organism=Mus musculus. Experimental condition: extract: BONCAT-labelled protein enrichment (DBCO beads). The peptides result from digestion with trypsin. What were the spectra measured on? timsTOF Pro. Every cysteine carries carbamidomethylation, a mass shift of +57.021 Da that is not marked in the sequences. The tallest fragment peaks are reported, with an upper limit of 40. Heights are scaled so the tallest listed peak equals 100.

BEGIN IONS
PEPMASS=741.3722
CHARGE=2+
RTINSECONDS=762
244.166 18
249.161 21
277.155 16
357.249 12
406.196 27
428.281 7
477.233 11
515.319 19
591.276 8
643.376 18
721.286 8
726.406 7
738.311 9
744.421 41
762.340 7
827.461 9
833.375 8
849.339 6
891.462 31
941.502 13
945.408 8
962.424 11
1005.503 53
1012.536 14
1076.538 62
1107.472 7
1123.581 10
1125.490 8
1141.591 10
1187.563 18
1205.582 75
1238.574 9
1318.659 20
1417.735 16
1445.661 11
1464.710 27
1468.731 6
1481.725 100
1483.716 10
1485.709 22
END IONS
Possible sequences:
1. YLEANM[Oxidation]TQSALPK (confidence 0.99)
Modifications: oxidation on M6 | Calculated mass: 1480.7232 Da | Precursor error: +4.5 ppm | Bonds covered: 11 of 12 | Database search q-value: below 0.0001 | Protein: Obg-like ATPase 1 (Ola1, Q9CZ30) | Location: 282-294
Assignments: [(244.166, "y2"), (357.249, "y3"), (428.281, "y4"), (515.319, "y5"), (643.376, "y6"), (744.421, "y7"), (891.462, "y8"), (1005.503, "y9"), (1076.538, "y10"), (1205.582, "y11"), (1318.659, "y12"), (277.155, "b2"), (406.196, "b3"), (477.233, "b4"), (591.276, "b5"), (738.311, "b6"), (1125.490, "b10"), (1238.574, "b11"), (726.406, "y7-H2O"), (827.461, "y8-CH4SO"), (941.502, "y9-CH4SO"), (1012.536, "y10-CH4SO"), (1187.563, "y11-H2O"), (721.286, "b6-NH3"), (1107.472, "b10-H2O"), (249.161, "a2"), (1481.725, "precursor")]